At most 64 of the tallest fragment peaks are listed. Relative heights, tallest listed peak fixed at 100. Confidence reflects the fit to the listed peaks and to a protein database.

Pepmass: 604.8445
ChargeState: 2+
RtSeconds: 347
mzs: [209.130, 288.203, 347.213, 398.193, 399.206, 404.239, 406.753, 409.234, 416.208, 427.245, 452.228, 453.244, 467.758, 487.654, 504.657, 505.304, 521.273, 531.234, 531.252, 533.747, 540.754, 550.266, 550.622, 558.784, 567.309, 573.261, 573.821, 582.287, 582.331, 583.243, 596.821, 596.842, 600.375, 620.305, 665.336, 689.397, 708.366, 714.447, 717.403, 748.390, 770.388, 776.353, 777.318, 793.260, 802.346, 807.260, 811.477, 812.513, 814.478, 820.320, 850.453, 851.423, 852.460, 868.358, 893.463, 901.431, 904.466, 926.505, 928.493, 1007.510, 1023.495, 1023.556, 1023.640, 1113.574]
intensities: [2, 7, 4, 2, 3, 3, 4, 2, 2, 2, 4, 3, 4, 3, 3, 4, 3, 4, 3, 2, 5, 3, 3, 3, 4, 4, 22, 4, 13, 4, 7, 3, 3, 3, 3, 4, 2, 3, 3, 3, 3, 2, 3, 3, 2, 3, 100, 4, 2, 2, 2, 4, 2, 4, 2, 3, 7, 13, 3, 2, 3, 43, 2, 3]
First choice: [+57.0215]-KPDPNQLALR
Est. probability: 80%
Competing matches: K[+57.0215]PDPNQLALR (prob. 10%)
Localization is not certain.
Protein match: Serine/threonine-protein kinase 31 (Stk31, Q99MW1); Position in protein: 225-234; Taxon: Mus musculus
Fragment ions (first sequence):
y2	288.203
y7	811.477
y8	926.505
y9	1023.556
internal PNQL	453.244

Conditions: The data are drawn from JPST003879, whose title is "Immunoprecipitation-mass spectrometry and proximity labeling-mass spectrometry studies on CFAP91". Organism(s): Mus musculus. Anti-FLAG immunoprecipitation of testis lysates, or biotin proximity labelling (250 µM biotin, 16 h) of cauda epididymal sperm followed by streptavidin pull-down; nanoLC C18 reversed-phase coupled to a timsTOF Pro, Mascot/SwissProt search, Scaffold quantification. Conditions of this sample: method: nanoLC-MS/MS, timsTOF Pro. Peptides were generated by digestion with trypsin.